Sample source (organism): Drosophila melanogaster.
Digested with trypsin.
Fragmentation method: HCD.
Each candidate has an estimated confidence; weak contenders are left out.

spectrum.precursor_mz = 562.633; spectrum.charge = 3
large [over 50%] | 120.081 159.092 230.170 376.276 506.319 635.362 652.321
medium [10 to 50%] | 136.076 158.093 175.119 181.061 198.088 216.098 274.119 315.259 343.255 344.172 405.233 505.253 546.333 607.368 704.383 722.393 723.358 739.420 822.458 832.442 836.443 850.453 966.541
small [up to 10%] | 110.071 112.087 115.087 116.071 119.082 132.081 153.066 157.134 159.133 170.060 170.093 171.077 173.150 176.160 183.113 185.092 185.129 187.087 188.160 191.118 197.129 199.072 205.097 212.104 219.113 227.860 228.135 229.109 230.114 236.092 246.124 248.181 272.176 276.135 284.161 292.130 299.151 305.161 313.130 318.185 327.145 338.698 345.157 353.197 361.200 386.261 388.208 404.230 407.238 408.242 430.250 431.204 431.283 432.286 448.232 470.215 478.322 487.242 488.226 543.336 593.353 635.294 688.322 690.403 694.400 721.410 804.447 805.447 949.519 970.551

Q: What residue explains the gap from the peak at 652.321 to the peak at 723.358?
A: Observed 71.037, residue mass 71.037, matched to alanine (A).

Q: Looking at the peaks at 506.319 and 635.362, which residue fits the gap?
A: Here the gap is 129.043, a match for glutamate (E) with its residue mass of 129.043.

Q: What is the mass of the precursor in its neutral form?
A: Mass (neutral) 1684.877 Da, computed as (m/z − 1.00728) × 3.

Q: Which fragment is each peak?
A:
y1 +R 175.119
y2 +W 361.200
y3 +S 448.232
y4 +G 505.253
y5 +F 652.321
y6 +A 723.358
y7 +L 836.443
b1 +(tmt)-L 343.255
b2 +Y 506.319
b3 +E 635.362
b4 +S 722.393
b5 +Q 850.453
y1-NH3 158.093
y2-NH3 344.172
y3-NH3 431.204
y4-H2O 487.242
y4-NH3 488.226
y5-NH3 635.294
b4-H2O 704.383
b5-H2O 832.442
a1 315.259
a2 478.322
a3 607.368
a4 694.400
a5 822.458
internal LA-CO 157.134
internal LA 185.129
internal AF-CO 191.118
internal SQ-H2O 198.088
internal FG 205.097
internal SQ 216.098
internal AF 219.113
internal SW-CO 246.124
internal SW 274.119
internal AFG 276.135
internal FGS 292.130
immonium R-NH3 112.087
immonium F 120.081
immonium Y 136.076
immonium W 159.092
tag ion 230.170

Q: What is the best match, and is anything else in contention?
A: (tmt)-LYESQLAFGSWR
Match confidence: almost certain, 99%
Close rivals: none in contention